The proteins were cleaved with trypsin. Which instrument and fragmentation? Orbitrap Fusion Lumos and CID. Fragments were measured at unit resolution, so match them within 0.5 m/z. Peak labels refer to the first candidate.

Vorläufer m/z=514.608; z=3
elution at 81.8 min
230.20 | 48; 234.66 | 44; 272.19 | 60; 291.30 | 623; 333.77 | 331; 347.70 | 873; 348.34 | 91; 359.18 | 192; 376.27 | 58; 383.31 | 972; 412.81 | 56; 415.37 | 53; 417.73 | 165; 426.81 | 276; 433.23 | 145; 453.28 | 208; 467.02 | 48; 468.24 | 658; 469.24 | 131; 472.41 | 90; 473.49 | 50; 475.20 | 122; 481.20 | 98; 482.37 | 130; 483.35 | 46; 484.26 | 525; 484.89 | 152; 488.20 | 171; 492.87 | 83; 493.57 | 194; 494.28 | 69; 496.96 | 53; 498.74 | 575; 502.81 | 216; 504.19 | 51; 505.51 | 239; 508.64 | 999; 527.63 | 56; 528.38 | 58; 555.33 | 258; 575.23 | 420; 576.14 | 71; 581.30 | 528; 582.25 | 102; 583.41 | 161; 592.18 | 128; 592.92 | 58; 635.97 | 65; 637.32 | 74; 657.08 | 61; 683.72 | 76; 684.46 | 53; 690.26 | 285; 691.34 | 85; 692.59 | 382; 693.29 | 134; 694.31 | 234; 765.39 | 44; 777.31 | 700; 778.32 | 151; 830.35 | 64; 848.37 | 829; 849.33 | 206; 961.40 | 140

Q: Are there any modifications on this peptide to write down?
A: Affirmative: a TMT 6/10/11-plex tag on the N-terminus.

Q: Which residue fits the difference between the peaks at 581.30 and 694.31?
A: The gap amounts to 113.01; the matching residue is leucine or isoleucine (L/I) at residue mass 113.08.

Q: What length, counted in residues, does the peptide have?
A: It has 12 residues.

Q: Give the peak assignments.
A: {"272.19": "y2", "359.18": "y3", "488.20": "y4", "575.23": "y5", "690.26": "y6", "777.31": "y7", "848.37": "y8", "961.40": "y9", "481.20": "y9^2", "468.24": "b2", "234.66": "b2^2", "581.30": "b3", "291.30": "b3^2", "694.31": "b4", "347.70": "b4^2", "765.39": "b5", "383.31": "b5^2", "426.81": "b6^2", "484.26": "b7^2", "592.18": "b9^2", "635.97": "b10^2", "684.46": "b11^2", "830.35": "y8-18", "417.73": "b6-18^2", "475.20": "b7-18^2", "583.41": "b9-18^2", "508.64": "prec-18^3", "469.24": "b2 13C", "576.14": "y5 13C", "582.25": "b3 13C", "691.34": "y6 13C", "778.32": "y7 13C", "849.33": "y8 13C"}

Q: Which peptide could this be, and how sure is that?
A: [+229.1629]-THLLASDSESPR
Certainty: very strong, 99%
Alternative assignments: -

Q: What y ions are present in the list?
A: y2, y3, y4, y5, y6, y7, y8 and y9.

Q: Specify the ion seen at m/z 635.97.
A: m/z 635.97, ion b10^2, the first 10 residues (THLLASDSES), charge 2+.

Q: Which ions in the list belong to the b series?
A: b2, b3, b4, b5, b6, b7, b9, b10 and b11.